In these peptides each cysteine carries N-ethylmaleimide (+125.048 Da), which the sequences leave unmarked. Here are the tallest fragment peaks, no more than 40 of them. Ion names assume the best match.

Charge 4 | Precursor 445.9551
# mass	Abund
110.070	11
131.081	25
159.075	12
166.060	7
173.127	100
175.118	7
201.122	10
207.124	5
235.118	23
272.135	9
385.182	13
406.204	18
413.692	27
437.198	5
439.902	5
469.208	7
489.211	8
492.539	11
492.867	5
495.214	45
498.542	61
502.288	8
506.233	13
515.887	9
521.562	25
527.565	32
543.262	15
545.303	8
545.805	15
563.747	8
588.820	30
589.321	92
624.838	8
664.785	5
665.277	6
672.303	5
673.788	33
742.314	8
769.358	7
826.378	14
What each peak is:
- 175.118: y1
- 406.204: y4
- 543.262: y5
- 272.135: y5 2+
- 672.303: y6
- 769.358: y7
- 385.182: y7 2+
- 826.378: y8
- 413.692: y8 2+
- 506.233: y10 2+
- 563.747: y11 2+
- 673.788: y13 2+
- 742.314: y14 2+
- 495.214: y14 3+
- 527.565: y15 3+
- 201.122: b2
- 664.785: y13-H2O 2+
- 665.277: y13-NH3 2+
- 469.208: b9-H2O 2+
- 173.127: a2
- 207.124: int. PH-CO
- 235.118: int. PH
- 110.070: H immonium
Candidates:
- SLPHGYDGQGPEHSSGR (99%)
Elemental formula: C74H109N25O27
Monoisotopic mass: 1779.7925 Da
Precursor error: -0.7 ppm
Explained intensity: 56%
Bonds covered: 11 of 16
Observed mass: 1779.791 Da
Order taken from the database: S1-L2, G5-Y6, G8-Q9, S14-G16

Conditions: Organisms in this study: Yarrowia lipolytica and Rhodotorula toruloides. Recorded for this sample: strain: IFO0880; material: cells; method: label-free data-dependent acquisition, Orbitrap Fusion Lumos. The sample was digested using trypsin. The peptide ions were fragmented by HCD.